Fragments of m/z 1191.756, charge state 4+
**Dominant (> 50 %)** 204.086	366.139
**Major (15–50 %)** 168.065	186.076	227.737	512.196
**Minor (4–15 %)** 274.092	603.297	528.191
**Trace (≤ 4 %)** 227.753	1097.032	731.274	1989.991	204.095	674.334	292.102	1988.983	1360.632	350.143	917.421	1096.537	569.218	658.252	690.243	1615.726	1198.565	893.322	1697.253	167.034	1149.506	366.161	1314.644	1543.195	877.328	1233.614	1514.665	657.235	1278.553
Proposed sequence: AVISLLNETMNEAPEETK with an N-glycan of about 2774 Da, composition not settled, taking the precursor as the M+1 isotope peak
Confidence in the match: 0.90
Precursor neutral mass: 4762.995 Da
Annotation: [(168.065, "oxonium HexNAc-2H2O"), (186.076, "oxonium HexNAc-H2O"), (204.086, "oxonium HexNAc"), (274.092, "oxonium NeuAc-H2O"), (292.102, "oxonium NeuAc"), (366.139, "oxonium HexHexNAc"), (512.196, "oxonium HexHexNAcFuc"), (528.191, "oxonium Hex2HexNAc"), (603.297, "y5"), (657.235, "oxonium HexHexNAcNeuAc"), (674.334, "y6"), (917.421, "y8"), (1096.537, "Y1 2+"), (1097.032, "Y1 2+ 13C"), (1149.506, "y10"), (1278.553, "y11"), (1988.983, "Y0"), (1989.991, "Y0 13C")]

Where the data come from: Protease: trypsin. The spectra were recorded with HCD fragmentation.